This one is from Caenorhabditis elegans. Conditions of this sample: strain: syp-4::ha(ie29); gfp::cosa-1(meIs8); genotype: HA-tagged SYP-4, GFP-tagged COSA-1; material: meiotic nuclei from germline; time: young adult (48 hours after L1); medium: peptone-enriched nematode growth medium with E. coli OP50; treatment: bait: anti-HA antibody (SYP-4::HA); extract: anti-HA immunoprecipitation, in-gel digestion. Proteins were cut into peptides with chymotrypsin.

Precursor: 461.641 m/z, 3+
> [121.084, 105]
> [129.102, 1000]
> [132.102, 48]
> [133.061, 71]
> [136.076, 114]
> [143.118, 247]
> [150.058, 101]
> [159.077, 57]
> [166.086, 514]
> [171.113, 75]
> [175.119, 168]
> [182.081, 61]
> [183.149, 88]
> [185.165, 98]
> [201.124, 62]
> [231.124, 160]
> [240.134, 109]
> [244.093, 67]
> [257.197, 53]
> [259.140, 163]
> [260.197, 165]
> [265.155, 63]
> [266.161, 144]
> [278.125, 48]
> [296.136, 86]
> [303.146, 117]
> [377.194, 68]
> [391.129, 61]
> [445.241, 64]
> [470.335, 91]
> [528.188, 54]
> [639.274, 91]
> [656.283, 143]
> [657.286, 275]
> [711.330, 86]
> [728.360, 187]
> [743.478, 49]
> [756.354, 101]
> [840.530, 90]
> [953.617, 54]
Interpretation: AVKKVKSTAPIKL
Confidence: very likely, 85%
Theoretical neutral mass: 1381.9021 Da
Bond coverage: 4 of 12
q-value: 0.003
Protein match: Probable electron transfer flavoprotein subunit alpha, mitochondrial (F27D4.1, Q93615)
Organism: Caenorhabditis elegans
Measured neutral mass: 1381.901 Da
Peptide ends: one end was not made by the enzyme
Residues whose order the peaks leave open: A1-V2, K3-A9, P10-I11
Peak annotations: 143.118: a(2), 260.197: y(2), 470.335: y(4), 840.530: y(8)-NH3, 171.113: b(2), 132.102: y(1)